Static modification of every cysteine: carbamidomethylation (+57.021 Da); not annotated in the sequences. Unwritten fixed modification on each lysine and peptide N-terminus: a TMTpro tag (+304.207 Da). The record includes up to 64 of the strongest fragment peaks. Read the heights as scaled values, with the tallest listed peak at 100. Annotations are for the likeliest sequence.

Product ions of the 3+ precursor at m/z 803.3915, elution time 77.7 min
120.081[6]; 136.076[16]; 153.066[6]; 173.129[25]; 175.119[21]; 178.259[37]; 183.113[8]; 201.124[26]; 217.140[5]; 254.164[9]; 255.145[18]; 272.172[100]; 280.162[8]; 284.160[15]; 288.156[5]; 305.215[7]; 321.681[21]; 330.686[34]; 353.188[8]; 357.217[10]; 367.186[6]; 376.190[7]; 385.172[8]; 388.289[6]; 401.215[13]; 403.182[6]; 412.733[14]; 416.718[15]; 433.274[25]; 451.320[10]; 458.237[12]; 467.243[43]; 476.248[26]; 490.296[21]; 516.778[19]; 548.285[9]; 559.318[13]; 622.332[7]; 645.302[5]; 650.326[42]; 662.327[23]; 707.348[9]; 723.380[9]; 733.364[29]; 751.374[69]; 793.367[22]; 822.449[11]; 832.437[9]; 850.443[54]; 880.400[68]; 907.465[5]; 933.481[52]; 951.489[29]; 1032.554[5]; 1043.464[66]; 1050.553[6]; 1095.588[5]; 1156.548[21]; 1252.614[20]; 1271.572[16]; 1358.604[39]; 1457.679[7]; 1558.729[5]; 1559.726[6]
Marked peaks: 175.119 y(1), 272.172 y(2), 401.215 y(3), 548.285 y(4), 662.327 y(5), 793.367 y(6), 880.400 y(7), 1043.464 y(8), 1156.548 y(9), 1271.572 y(10), 1358.604 y(11), 1457.679 y(12), 1558.729 y(13), 433.274 b(1), 490.296 b(2), 650.326 b(3), 751.374 b(4), 850.443 b(5), 951.489 b(6), 1050.553 b(7), 1252.614 b(9), 254.164 y(2)-H2O, 255.145 y(2)-NH3, 645.302 y(5)-NH3, 733.364 b(4)-H2O, 832.437 b(5)-H2O, 933.481 b(6)-H2O, 1032.554 b(7)-H2O, 622.332 a(3), 723.380 a(4), 822.449 a(5), 173.129 internal TV-CO, 183.113 internal TV-H2O, 201.124 internal TV, 288.156 internal TVS, 403.182 internal TVSD, 120.081 imm. F, 136.076 imm. Y, 305.215 tag ion, 1559.726 y(13) iso1
Peptide: QGCTVTVSDLYSMNFEPR
Confidence: 99%
Molecular formula: C97[13C]7H163N25[15N]2O34S2
Calculated monoisotopic mass: 2407.1473 Da
Precursor mass error: +2.2 ppm
Intensity explained: 73%
Bonds covered: 17 of 17
Species: Mus musculus
Residues whose order the peaks leave open: none

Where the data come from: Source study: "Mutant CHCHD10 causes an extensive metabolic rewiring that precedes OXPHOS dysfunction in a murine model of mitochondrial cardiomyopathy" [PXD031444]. Derived from Mus musculus. Conditions of this sample: material: heart. Digestion enzyme: trypsin. Which instrument and fragmentation? Orbitrap Fusion Lumos and HCD.